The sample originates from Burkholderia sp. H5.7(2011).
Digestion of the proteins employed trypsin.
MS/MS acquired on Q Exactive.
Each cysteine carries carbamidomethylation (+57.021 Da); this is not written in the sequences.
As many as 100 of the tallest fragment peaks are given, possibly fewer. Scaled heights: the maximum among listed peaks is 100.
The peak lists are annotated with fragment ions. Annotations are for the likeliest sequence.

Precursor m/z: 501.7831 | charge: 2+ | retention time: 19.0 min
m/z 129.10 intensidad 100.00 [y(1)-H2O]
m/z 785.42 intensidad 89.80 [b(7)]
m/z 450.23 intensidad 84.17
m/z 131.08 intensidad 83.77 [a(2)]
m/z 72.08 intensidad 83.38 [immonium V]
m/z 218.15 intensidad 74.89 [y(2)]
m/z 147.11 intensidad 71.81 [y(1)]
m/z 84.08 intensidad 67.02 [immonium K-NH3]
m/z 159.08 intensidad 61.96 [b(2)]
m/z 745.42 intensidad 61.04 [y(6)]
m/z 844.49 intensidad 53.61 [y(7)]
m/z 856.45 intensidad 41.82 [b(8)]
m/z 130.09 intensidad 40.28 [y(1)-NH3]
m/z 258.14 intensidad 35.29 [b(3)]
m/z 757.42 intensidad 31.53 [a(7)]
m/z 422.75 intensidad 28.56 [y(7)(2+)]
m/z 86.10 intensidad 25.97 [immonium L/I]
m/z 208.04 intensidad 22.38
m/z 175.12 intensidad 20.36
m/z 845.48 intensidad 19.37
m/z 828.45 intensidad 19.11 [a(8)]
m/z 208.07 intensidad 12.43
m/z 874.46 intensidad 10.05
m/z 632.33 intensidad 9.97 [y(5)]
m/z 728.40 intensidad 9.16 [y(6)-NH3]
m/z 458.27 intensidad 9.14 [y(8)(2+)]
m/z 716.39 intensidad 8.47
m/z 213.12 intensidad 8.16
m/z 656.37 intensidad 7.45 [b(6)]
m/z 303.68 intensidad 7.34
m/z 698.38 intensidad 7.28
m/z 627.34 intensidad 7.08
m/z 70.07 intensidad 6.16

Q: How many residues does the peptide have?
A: Peptide length = 9 residues.

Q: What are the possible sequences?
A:
1) SAVIREEAK (99%)

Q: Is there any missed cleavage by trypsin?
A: Yes; the enzyme missed 1, after R5.

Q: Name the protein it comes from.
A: FtsH peptidase (ftsH_3, A0AAE8NEP7, Burkholderia cepacia), residues 70 to 78 (not unique: other genes encoding it, 3).

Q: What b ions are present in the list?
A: b2, b3, b6, b7 and b8.

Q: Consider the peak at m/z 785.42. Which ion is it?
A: m/z 785.42 corresponds to b(7), i.e. the first 7 residues (SAVIREE), charge 1+.